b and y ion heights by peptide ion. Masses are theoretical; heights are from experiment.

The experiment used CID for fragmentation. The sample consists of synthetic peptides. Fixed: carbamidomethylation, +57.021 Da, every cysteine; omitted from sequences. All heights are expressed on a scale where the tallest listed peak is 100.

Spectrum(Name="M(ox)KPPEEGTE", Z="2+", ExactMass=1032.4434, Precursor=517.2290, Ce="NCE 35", masses=[249.108, 276.138, 306.130, 435.172, 443.702, 599.286, 728.328, 758.320, 785.350, 886.415], heights=[4, 53, 2, 10, 13, 6, 5, 100, 4, 12], assignment=["y2", "b2", "y3", "y4", "b8^2", "b5", "b6", "y7", "b7", "y8"])

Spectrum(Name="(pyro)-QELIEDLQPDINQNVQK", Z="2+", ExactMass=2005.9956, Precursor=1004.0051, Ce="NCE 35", masses=[354.166, 467.250, 488.283, 596.293, 616.341, 711.320, 730.384, 770.884, 824.404, 827.426, 843.468, 952.462, 958.495, 1055.548, 1183.607, 1277.626, 1296.691, 1411.718, 1519.728, 1732.839], heights=[2, 14, 2, 8, 1, 33, 14, 1, 25, 2, 2, 5, 1, 100, 12, 3, 1, 3, 1, 2], assignment=["b3", "b4", "y4", "b5", "y5", "b6", "y6", "y13^2", "b7", "y14^2", "y7", "b8", "y8", "y9", "y10", "b11", "y11", "y12", "b13", "b15"])

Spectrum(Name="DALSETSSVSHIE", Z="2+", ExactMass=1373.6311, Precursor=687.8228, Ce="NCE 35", masses=[261.145, 300.155, 387.187, 398.203, 485.235, 516.230, 538.249, 557.754, 584.304, 594.791, 614.296, 617.278, 630.309, 671.336, 704.310, 758.368, 791.342, 859.416, 890.410, 977.442, 988.458, 1075.490, 1114.501, 1188.574, 1227.585], heights=[10, 26, 14, 41, 84, 17, 4, 21, 40, 52, 17, 29, 11, 45, 11, 61, 15, 80, 23, 31, 42, 100, 50, 4, 32], assignment=["y2", "b3", "b4", "y3", "y4", "b5", "y10^2", "b11^2", "y5", "y11^2", "b12^2", "b6", "y12^2", "y6", "b7", "y7", "b8", "y8", "b9", "b10", "y9", "y10", "b11", "y11", "b12"])

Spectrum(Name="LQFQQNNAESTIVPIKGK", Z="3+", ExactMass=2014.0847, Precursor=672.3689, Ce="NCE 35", masses=[242.150, 389.218, 471.803, 517.277, 542.366, 571.843, 628.864, 641.434, 645.336, 685.886, 749.915, 754.519, 813.944, 855.566, 887.478, 942.598, 944.458, 1073.501], heights=[9, 3, 2, 2, 15, 1, 5, 10, 3, 4, 8, 3, 5, 1, 100, 3, 2, 1], assignment=["b2", "b3", "y9^2", "b4", "y5", "y11^2", "y12^2", "y6", "b5", "y13^2", "y14^2", "y7", "y15^2", "y8", "y16^2", "y9", "b8", "b9"])

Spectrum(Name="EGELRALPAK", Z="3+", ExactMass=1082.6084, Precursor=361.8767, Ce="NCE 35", masses=[158.105, 315.203, 316.114, 328.672, 385.214, 428.287, 429.198, 499.324], heights=[3, 100, 17, 16, 4, 4, 1, 3], assignment=["y3^2", "y3", "b3", "b6^2", "b7^2", "y4", "b4", "y5"])